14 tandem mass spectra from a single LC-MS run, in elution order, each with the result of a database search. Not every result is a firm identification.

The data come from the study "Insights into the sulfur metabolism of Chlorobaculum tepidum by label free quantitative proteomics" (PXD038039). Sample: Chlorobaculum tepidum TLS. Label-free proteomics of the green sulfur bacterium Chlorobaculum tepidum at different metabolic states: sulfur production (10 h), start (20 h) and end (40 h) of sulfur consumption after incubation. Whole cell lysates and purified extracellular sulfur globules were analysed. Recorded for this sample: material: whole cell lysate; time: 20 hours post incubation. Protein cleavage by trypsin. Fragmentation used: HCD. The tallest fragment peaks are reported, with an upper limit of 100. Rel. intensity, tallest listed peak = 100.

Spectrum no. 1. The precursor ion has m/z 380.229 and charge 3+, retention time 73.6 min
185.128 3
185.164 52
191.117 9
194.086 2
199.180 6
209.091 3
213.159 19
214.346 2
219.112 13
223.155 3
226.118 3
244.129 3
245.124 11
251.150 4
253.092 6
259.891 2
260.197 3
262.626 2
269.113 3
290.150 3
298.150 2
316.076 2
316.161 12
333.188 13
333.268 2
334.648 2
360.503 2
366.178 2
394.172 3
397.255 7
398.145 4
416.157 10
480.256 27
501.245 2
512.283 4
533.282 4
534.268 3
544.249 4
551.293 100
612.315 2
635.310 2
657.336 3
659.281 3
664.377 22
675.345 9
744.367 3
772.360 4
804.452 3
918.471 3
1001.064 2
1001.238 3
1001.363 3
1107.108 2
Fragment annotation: nothing assigned
Potential peptides: unidentified

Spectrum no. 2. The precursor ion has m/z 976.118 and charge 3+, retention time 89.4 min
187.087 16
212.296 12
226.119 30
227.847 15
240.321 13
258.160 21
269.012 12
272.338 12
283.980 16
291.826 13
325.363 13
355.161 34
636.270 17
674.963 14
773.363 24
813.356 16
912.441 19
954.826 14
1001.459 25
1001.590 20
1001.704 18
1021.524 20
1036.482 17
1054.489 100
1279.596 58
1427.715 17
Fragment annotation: nothing assigned
Potential peptides: unidentified

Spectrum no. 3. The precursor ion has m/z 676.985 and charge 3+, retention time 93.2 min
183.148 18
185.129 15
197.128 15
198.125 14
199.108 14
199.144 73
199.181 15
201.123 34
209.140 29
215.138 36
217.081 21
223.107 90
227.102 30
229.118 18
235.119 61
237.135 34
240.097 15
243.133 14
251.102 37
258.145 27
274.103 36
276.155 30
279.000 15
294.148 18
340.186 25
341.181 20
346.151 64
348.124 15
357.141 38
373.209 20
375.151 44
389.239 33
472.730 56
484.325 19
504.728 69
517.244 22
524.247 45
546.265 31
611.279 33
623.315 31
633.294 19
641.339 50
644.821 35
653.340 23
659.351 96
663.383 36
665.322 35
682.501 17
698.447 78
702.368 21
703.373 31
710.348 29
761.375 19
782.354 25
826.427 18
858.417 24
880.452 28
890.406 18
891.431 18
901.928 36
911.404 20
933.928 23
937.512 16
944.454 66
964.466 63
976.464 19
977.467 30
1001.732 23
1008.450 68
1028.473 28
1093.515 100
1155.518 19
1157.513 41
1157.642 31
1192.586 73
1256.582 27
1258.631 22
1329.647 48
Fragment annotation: y2 (276.155) | y3 (389.239) | y5 (665.322) | y18(2+) (964.466) | b7 (703.373) | y2-18 (258.145) | y8-18 (890.406) | y14-17(2+) (761.375)
Potential peptides:
1) TTSSNVLMVSTEGGM(ox)EIEK: high, 85%
2) TTSSNVLM(ox)VSTEGGMEIEK: very low, 5%
Mods: oxidation on M15
Calculated monoisotopic mass: 2027.9391 Da
Order taken from the database: T2-L7, M8-G14, M15-E16, E18-K19

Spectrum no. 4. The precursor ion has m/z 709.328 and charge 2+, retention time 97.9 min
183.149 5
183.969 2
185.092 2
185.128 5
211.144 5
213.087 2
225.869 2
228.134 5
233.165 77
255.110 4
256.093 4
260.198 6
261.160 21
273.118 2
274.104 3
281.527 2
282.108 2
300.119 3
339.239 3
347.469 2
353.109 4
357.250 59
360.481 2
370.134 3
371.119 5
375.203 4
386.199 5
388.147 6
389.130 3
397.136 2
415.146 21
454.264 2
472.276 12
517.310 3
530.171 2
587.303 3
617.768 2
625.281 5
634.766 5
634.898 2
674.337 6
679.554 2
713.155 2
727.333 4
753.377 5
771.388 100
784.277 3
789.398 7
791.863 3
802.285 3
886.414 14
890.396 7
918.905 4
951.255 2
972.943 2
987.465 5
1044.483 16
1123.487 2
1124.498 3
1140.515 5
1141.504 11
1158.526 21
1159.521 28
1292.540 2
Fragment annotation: nothing assigned
Potential peptides: no reliable match
Seems to contain ions of: FLNGTDPSDDPLK/2 at m/z 709.84, with y2 (260.198) | b2 (261.160) | y3 (357.250) | b3 (375.203) | y4 (472.276) | y5 (587.303) | y6 (674.337) | y7 (771.388) | y8 (886.414) | y9 (987.465) | y10 (1044.483) | y11 (1158.526)

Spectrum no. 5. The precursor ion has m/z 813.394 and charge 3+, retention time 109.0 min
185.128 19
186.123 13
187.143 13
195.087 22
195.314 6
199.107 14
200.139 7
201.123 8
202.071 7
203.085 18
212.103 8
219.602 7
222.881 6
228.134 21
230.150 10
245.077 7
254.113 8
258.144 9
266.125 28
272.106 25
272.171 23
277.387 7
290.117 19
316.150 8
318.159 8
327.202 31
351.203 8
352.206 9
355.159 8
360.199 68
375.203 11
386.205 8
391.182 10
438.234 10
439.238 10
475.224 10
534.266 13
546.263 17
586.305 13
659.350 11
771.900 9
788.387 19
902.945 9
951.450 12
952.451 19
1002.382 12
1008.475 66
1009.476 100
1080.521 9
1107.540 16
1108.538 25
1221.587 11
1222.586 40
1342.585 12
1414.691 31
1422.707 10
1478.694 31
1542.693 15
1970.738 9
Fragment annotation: nothing assigned
Potential peptides: no reliable match

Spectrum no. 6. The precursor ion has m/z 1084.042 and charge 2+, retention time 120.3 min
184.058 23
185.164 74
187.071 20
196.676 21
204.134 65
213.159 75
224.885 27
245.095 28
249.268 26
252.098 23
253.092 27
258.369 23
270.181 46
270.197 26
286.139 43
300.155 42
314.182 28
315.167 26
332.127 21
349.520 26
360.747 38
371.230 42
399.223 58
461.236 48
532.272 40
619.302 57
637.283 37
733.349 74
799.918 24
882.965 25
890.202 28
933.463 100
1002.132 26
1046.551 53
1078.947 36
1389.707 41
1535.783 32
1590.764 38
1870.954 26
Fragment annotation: nothing assigned
Potential peptides: unknown
Seems to contain ions of: LVGEIGSGPM(ox)YLSINSAEQGK/2 at m/z 1083.54, with y2 (204.134) | b2 (213.159) | b3 (270.181) | b4 (399.223) | y4 (461.236) | y5 (532.272) | y6 (619.302) | y7 (733.349) | y9 (933.463) | y10 (1046.551)

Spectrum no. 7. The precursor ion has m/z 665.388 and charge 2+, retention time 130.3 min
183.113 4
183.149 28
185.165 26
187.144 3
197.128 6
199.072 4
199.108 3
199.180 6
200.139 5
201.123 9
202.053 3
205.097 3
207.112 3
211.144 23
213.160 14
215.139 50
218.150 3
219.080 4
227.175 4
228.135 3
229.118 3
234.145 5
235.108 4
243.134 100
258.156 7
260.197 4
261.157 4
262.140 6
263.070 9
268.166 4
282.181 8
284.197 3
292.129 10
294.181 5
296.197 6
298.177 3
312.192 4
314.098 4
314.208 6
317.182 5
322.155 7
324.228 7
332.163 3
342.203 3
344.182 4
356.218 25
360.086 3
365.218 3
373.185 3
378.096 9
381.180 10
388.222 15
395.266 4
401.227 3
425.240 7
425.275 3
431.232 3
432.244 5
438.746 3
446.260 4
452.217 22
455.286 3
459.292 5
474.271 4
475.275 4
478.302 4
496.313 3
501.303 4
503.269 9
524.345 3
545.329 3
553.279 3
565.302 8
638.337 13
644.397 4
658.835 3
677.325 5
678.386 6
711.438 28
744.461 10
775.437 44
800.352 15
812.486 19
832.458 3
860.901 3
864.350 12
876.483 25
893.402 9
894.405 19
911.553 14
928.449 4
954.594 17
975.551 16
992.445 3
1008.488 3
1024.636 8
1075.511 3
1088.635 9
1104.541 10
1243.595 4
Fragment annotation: nothing assigned
Potential peptides: unidentified
Seems to contain ions of: IEIVTPLIAM(ox)SK/2 at m/z 665.89, with y2 (234.145) | b2 (243.134) | b3 (356.218) | y3 (381.180) | y4 (452.217) | b4 (455.286) | y5 (565.302) | y6 (678.386) | y7 (775.437) | y8 (876.483) | y9 (975.551) | y10 (1088.635)

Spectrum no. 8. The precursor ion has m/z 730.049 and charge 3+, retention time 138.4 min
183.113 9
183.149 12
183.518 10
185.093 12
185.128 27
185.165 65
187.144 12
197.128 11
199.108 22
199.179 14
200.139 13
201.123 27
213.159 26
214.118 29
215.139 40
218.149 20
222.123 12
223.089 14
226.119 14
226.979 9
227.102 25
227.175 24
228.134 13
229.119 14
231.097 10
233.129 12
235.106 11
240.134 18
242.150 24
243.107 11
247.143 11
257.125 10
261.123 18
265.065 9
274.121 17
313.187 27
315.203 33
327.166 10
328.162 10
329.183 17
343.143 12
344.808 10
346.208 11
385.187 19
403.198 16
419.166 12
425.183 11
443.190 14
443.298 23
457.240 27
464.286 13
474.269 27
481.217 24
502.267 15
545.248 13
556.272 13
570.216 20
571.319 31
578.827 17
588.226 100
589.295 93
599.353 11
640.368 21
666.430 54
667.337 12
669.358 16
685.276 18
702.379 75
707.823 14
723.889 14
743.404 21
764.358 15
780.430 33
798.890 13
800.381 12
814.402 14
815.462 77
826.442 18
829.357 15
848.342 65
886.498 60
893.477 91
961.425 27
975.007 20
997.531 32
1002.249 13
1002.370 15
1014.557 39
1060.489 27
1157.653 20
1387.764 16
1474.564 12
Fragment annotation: nothing assigned
Potential peptides: unknown
Seems to contain ions of: VLPSNSSDPYLQALIDQQAK/3 at m/z 729.71, with b2 (213.159) | y2 (218.149) | y3 (346.208) | y4 (474.269) | y5 (589.295) | y6 (702.379) | b8 (800.381) | y7 (815.462) | y8 (886.498) | y9 (1014.557) | b10 (1060.489) | y12 (1387.764)

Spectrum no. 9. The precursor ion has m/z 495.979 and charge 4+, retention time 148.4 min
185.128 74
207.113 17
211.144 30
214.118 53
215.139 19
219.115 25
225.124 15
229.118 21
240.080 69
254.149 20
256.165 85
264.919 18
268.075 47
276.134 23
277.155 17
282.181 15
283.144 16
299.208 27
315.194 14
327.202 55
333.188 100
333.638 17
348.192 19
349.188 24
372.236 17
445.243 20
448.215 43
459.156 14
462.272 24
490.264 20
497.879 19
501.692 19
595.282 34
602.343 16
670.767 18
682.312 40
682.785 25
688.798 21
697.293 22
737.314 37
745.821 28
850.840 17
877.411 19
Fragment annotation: nothing assigned
Potential peptides: none found

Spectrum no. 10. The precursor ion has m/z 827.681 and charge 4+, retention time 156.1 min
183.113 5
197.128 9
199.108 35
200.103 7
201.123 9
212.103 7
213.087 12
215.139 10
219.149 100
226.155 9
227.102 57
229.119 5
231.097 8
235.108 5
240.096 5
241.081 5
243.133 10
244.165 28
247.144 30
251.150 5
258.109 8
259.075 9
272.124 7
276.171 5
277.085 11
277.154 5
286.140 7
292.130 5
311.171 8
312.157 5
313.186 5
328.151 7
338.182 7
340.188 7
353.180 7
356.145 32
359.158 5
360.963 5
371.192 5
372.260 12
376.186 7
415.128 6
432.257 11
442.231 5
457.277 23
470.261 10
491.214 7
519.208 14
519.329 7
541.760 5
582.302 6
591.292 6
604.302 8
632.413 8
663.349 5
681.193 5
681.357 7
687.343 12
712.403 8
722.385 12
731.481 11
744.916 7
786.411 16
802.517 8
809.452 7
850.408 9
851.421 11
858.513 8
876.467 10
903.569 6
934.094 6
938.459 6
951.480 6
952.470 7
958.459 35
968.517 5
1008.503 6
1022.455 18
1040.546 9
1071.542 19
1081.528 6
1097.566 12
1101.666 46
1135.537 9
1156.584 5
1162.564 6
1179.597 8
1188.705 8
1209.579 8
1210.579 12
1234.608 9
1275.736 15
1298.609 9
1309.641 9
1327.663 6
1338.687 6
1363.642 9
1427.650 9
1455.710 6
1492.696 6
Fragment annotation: nothing assigned
Potential peptides: unidentified
Seems to contain ions of: FVEAALSHIETEQVSIEM(ox)SSPTTAVLFKPK/4 at m/z 827.18, with y2 (244.165) | b2 (247.144) | y3 (372.260) | b3 (376.186) | y4 (519.329) | y5 (632.413) | y6 (731.481) | y7 (802.517) | y8 (903.569) | b9 (968.517) | b10 (1097.566) | y10 (1101.666) | y11 (1188.705) | y12 (1275.736) | b13 (1455.710)

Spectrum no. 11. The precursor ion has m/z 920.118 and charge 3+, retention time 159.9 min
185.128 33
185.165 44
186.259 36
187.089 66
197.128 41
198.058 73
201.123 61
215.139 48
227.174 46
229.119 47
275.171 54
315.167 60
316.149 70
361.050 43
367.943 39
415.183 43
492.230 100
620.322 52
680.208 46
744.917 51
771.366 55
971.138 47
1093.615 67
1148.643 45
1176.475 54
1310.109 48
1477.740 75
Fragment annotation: nothing assigned
Potential peptides: unknown

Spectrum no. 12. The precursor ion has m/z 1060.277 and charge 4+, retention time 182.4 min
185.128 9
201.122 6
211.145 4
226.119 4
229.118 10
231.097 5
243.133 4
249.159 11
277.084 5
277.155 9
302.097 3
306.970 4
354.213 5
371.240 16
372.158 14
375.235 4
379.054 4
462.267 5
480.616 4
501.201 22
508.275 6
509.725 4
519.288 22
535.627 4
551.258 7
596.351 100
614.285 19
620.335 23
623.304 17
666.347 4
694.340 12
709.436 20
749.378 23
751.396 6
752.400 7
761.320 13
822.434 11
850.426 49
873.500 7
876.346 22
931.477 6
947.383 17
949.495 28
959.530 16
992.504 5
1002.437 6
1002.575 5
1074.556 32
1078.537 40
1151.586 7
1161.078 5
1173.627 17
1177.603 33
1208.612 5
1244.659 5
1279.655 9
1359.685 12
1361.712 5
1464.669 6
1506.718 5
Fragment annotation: nothing assigned
Potential peptides: no reliable match

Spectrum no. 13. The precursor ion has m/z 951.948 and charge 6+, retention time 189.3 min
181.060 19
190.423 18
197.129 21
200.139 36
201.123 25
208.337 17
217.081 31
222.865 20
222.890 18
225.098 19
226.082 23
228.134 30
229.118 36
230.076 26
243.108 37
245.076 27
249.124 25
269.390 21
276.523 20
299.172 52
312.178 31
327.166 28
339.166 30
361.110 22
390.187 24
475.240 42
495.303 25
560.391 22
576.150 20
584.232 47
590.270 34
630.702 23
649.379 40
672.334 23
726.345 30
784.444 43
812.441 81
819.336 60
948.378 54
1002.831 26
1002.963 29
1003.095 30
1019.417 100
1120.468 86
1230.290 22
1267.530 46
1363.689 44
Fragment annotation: nothing assigned
Potential peptides: none found

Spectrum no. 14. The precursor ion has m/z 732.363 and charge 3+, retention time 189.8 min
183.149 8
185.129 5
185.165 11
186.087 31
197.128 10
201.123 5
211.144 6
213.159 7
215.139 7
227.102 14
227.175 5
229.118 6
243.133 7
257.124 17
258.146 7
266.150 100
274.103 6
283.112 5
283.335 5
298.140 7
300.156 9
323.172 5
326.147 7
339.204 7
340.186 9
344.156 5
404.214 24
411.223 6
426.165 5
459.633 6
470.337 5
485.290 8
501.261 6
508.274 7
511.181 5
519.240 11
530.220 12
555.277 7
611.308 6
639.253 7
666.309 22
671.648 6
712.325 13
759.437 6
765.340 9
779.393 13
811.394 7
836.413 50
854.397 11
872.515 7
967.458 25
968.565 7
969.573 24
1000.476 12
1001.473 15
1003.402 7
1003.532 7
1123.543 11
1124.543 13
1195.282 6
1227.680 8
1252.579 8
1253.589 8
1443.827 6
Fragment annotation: y4 (404.214) | y5 (519.240) | y6 (666.309) | y7 (779.393) | y8 (836.413) | y9 (967.458) | y11 (1123.543) | y12 (1252.579) | b2 (186.087) | b3 (257.124) | b4 (344.156) | b6 (530.220) | y2-18 (258.146) | b4-18 (326.147) | b8-18 (712.325) | b9-18 (811.394) | int. SAD (274.103) | int. ADI (300.156) | y11+i (1124.543) | y12+i (1253.589)
Potential peptides:
1) NAASADISVIEGVMGLFDGAEK selected as M+1: high, 90%
Mods: none
Calculated monoisotopic mass: 2193.0623 Da
Order taken from the database: N1-A2, A5-D6, I7-I10, G12-V13, G19-K22